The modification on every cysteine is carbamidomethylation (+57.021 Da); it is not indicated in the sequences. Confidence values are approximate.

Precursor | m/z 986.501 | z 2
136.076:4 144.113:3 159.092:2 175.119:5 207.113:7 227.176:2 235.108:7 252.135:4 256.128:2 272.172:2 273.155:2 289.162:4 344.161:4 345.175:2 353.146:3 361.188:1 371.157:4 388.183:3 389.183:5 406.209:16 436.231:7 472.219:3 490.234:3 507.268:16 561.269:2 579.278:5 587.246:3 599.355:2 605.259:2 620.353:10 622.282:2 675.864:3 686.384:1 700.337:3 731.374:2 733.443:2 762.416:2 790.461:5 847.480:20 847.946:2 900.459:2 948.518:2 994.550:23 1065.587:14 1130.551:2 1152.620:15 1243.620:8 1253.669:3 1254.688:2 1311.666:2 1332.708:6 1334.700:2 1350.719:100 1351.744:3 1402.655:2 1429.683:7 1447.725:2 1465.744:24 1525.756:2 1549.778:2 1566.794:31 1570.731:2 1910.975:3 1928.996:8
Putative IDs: {"AYK[Carbamyl]TDPTSAFGGIIAFNR": "probable, 90%"}
Intensity explained: 79%
Backbone bonds with an ion: 15 of 17
Order taken from the database: A1-Y2, T4-D5
Annotated peaks: 1350.719 = y(13), 1566.794 = y(15), 1465.744 = b(14), 994.550 = y(9), 847.480 = y(8), 406.209 = b(3), 507.268 = y(4), 1152.620 = y(11), 1065.587 = y(10), 620.353 = y(5), 436.231 = y(3), 235.108 = b(2), 207.113 = a(2), 1332.708 = y(13)-H2O, 790.461 = y(7), 389.183 = b(3)-NH3, 175.119 = y(1), 136.076 = immonium Y, 289.162 = y(2), 388.183 = internal K[Carbamyl]TD, 1253.669 = y(12), 675.864 = y(13)++, 490.234 = b(4)-NH3, 622.282 = b(5), 605.259 = b(5)-NH3, 1447.725 = b(14)-H2O, 733.443 = y(6), 561.269 = internal PTSAFG, 1549.778 = y(15)-NH3, 227.176 = internal II, 273.155 = internal K[Carbamyl]T

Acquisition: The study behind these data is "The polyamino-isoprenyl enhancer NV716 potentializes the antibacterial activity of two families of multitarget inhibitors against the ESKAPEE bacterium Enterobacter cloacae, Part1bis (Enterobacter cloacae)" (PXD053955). The sample was obtained from Enterobacter cloacae. Sample details: strain: ATCC 23355; material: cell lysate; extract: streptavidin enrichment of click-labelled proteins. Proteolytic enzyme: trypsin. The spectra were recorded on Q Exactive Plus. Fragment m/z values are singly charged equivalents where a charge could be assigned, and as recorded otherwise.